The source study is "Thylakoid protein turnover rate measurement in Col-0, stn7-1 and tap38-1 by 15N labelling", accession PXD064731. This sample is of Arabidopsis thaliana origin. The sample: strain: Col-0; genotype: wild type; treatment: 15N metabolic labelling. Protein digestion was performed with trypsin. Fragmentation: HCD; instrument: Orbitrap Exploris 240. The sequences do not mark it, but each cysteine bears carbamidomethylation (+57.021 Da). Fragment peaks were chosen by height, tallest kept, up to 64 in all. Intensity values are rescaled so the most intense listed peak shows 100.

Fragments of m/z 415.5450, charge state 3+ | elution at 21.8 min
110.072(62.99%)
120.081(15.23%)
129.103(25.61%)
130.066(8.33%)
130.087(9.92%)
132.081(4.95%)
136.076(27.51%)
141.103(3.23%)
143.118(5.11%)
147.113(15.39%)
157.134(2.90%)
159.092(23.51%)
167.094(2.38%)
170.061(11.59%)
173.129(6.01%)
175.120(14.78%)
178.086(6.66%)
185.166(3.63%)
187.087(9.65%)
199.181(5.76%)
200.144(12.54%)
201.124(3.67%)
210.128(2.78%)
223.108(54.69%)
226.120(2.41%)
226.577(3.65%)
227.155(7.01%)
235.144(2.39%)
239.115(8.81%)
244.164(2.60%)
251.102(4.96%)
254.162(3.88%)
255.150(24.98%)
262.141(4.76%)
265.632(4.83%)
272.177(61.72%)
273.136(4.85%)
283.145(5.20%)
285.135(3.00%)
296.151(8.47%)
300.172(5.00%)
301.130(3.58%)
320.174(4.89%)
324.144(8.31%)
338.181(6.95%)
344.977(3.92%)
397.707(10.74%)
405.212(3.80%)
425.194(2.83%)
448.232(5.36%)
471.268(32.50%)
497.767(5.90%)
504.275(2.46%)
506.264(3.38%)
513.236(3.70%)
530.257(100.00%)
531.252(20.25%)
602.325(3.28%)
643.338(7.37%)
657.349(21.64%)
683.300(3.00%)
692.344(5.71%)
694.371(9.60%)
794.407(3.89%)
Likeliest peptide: SYVTHWPAQR, 0.99
PTMs: none
Elemental formula: C57H81N17O15
Monoisotopic mass: 1243.6098 Da
Precursor mass error: +2.7 ppm
Intensity explained: 37%
Bonds covered: 6 of 9
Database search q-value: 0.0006
Neutral mass: 1243.613 Da
Order taken from the database: S1-Y2, P7-Q9
Interpreted peaks: Imm-H 110.072, Imm-Y 136.076, Imm-W 159.092, y_1 175.120, a_2 223.108, b_2 251.102, int. VTH-H2O 320.174, int. VTH 338.181, y_6²⁺ 397.707, int. THW 425.194, y_7²⁺ 448.232, y_4 471.268, y_8²⁺ 497.767, y_5 657.349, y_6 794.407